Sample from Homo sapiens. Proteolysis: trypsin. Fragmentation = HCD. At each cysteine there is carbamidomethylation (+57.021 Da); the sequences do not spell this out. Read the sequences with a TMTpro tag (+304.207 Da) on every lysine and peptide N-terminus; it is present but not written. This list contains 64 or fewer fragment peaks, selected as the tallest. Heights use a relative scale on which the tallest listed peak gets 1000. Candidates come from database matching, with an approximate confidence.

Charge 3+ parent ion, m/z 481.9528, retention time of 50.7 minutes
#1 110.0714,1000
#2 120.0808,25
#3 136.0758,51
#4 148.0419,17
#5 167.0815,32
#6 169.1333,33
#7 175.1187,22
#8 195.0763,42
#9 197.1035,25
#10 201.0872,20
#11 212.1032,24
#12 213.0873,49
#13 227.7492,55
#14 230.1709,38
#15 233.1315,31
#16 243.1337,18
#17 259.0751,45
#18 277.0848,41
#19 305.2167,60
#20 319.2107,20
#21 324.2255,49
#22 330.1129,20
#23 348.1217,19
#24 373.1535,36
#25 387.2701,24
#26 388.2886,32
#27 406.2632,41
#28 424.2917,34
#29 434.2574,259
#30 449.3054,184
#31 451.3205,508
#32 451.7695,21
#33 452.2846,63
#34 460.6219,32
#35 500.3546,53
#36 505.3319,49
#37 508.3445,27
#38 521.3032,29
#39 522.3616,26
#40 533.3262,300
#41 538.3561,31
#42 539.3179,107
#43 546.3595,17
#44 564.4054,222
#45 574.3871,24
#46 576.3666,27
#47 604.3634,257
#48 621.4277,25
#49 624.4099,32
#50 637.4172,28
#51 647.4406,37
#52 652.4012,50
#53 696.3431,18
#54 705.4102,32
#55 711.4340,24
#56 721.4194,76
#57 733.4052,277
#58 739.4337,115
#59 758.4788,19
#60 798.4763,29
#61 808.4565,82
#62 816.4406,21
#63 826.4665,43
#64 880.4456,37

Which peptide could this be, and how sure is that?
EVAEM[Oxidation]LK [98%]

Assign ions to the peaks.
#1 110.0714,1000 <n/a>
#2 120.0808,25 <n/a>
#3 136.0758,51 <n/a>
#4 148.0419,17 <n/a>
#5 167.0815,32 <n/a>
#6 169.1333,33 <n/a>
#7 175.1187,22 <n/a>
#8 195.0763,42 <n/a>
#9 197.1035,25 <n/a>
#10 201.0872,20 <n/a>
#11 212.1032,24 <n/a>
#12 213.0873,49 <n/a>
#13 227.7492,55 <n/a>
#14 230.1709,38 <n/a>
#15 233.1315,31 <n/a>
#16 243.1337,18 <n/a>
#17 259.0751,45 <n/a>
#18 277.0848,41 <n/a>
#19 305.2167,60 <cleaved tag>
#20 319.2107,20 <n/a>
#21 324.2255,49 <n/a>
#22 330.1129,20 <int AEM[Oxidation]-H2O>
#23 348.1217,19 <int AEM[Oxidation]>
#24 373.1535,36 <n/a>
#25 387.2701,24 <n/a>
#26 388.2886,32 <n/a>
#27 406.2632,41 <a1>
#28 424.2917,34 <n/a>
#29 434.2574,259 <b1>
#30 449.3054,184 <n/a>
#31 451.3205,508 <y1>
#32 451.7695,21 <n/a>
#33 452.2846,63 <n/a>
#34 460.6219,32 <p-CH4SO+++>
#35 500.3546,53 <n/a>
#36 505.3319,49 <a2>
#37 508.3445,27 <n/a>
#38 521.3032,29 <n/a>
#39 522.3616,26 <n/a>
#40 533.3262,300 <b2>
#41 538.3561,31 <n/a>
#42 539.3179,107 <n/a>
#43 546.3595,17 <n/a>
#44 564.4054,222 <y2>
#45 574.3871,24 <n/a>
#46 576.3666,27 <a3>
#47 604.3634,257 <b3>
#48 621.4277,25 <n/a>
#49 624.4099,32 <n/a>
#50 637.4172,28 <n/a>
#51 647.4406,37 <y3-CH4SO>
#52 652.4012,50 <n/a>
#53 696.3431,18 <n/a>
#54 705.4102,32 <a4>
#55 711.4340,24 <y3>
#56 721.4194,76 <n/a>
#57 733.4052,277 <b4>
#58 739.4337,115 <n/a>
#59 758.4788,19 <n/a>
#60 798.4763,29 <n/a>
#61 808.4565,82 <n/a>
#62 816.4406,21 <b5-CH4SO>
#63 826.4665,43 <n/a>
#64 880.4456,37 <b5>

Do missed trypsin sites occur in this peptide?
Zero.

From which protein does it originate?
RNA exonuclease 4 (REXO4, Q9GZR2), residues 313 to 319.

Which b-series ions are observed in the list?
b1, b2, b3, b4 and b5.